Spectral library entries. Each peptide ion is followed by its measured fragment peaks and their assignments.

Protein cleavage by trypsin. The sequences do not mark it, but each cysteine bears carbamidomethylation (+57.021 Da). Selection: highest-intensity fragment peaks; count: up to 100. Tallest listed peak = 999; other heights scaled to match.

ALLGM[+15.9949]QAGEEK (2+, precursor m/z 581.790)
mz:86.100 ab:999
mz:101.075 ab:109
mz:124.044 ab:89
mz:129.104 ab:253
mz:130.092 ab:89
mz:141.069 ab:200
mz:147.115 ab:161 = y1+
mz:157.137 ab:908
mz:171.111 ab:125
mz:185.131 ab:781 = b2+
mz:187.076 ab:161
mz:188.037 ab:131
mz:197.130 ab:127
mz:205.069 ab:125
mz:223.119 ab:94
mz:240.134 ab:239
mz:240.152 ab:89
mz:241.082 ab:90
mz:258.112 ab:143
mz:258.152 ab:344
mz:258.166 ab:125
mz:259.127 ab:89 = y2-NH3+
mz:269.118 ab:107
mz:269.137 ab:148
mz:276.103 ab:109
mz:276.145 ab:145
mz:276.159 ab:218 = y2+
mz:312.172 ab:135
mz:316.114 ab:166
mz:318.149 ab:143
mz:323.136 ab:302
mz:333.122 ab:145
mz:335.138 ab:76
mz:340.172 ab:112
mz:347.140 ab:125
mz:359.149 ab:90
mz:368.159 ab:107
mz:369.142 ab:162
mz:380.156 ab:112
mz:387.132 ab:76
mz:387.156 ab:127
mz:387.182 ab:162 = y3-H2O+
mz:405.198 ab:125 = y3+
mz:444.201 ab:90 = y4-H2O+
mz:452.196 ab:90
mz:462.198 ab:271
mz:462.231 ab:273
mz:491.185 ab:81
mz:497.212 ab:89
mz:508.212 ab:95
mz:509.196 ab:81
mz:515.194 ab:148
mz:515.240 ab:89 = y5-H2O+
mz:526.217 ab:161
mz:529.240 ab:71
mz:533.252 ab:400 = y5+
mz:533.283 ab:125
mz:572.225 ab:89
mz:643.290 ab:89
mz:644.274 ab:346
mz:644.307 ab:162
mz:655.258 ab:125
mz:661.278 ab:71
mz:661.309 ab:232 = y6+
mz:701.267 ab:81
mz:703.279 ab:71
mz:709.294 ab:107
mz:715.318 ab:76
mz:716.326 ab:183
mz:718.341 ab:94
mz:744.318 ab:107
mz:744.384 ab:178
mz:774.349 ab:127
mz:783.355 ab:143
mz:784.335 ab:127
mz:801.317 ab:145
mz:801.352 ab:728
mz:801.381 ab:346
mz:801.415 ab:145
mz:807.315 ab:107
mz:808.324 ab:107
mz:829.422 ab:76
mz:848.312 ab:99
mz:865.338 ab:235
mz:865.363 ab:473 = y8+
mz:887.433 ab:36 = b9+
mz:896.488 ab:40
mz:914.424 ab:344
mz:914.469 ab:235
mz:914.505 ab:162
mz:961.429 ab:36 = y9-NH3+
mz:978.451 ab:248 = y9+
Est. probability: 0.99